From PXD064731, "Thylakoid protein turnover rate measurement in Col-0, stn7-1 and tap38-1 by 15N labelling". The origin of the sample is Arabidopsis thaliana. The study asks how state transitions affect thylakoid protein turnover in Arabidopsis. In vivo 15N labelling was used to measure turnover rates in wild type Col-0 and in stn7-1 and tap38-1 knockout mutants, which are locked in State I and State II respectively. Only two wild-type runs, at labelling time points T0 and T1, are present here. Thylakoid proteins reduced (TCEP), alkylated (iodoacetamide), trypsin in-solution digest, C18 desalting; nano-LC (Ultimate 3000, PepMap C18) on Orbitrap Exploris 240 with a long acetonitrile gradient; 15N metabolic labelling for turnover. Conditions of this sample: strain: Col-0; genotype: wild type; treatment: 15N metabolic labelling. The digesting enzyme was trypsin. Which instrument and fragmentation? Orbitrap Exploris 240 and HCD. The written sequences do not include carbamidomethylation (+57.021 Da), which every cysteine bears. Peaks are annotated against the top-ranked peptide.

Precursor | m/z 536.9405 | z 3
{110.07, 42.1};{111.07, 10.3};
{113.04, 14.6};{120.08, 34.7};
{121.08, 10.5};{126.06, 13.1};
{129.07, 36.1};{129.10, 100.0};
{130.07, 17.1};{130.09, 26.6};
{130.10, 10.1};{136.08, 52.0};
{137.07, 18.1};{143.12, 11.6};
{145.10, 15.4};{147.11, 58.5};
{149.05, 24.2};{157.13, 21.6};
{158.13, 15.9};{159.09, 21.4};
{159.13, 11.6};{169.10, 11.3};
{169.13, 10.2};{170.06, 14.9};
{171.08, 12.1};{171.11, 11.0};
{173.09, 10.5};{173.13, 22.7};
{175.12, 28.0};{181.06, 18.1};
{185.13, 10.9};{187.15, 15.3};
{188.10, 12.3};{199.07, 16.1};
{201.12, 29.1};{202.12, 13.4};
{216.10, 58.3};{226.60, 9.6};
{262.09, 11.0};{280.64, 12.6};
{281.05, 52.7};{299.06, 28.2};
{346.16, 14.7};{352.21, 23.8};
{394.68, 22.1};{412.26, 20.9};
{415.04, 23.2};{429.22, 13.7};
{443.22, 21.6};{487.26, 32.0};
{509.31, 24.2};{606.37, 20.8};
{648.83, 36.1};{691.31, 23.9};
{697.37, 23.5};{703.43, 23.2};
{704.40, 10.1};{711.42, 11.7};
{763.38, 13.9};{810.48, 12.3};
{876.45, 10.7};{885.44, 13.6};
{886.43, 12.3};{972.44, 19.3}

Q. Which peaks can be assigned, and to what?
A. 110.07 = Imm-H; 129.10 = y1-H2O; 130.09 = y1-NH3; 147.11 = y1; 188.10 = a2; 199.07 = b2-NH3; 201.12 = y2-NH3; 216.10 = b2; 352.21 = y7^2; 412.26 = y4; 509.31 = y5; 606.37 = y6; 648.83 = y12^2; 691.31 = PPPHMM internal; 697.37 = y13^2; 703.43 = y7

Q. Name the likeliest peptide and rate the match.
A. TNPPPHMMPPPPPAK
Conf.: 99%
Competing matches: none

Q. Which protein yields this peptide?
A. Clathrin light chain 1 (At2g20760, Q9SKU1), residues 240 to 254; the same sequence is also encoded elsewhere (other genes: 2).

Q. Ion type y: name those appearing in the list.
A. y1, y4, y5, y6, y7, y12 and y13.

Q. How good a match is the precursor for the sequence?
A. With a calculated m/z of 536.9390, the error comes to +2.8 ppm.

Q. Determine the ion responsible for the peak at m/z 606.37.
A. For m/z 606.37, the assignment is y6: the last 6 residues (PPPPAK), charge 1+.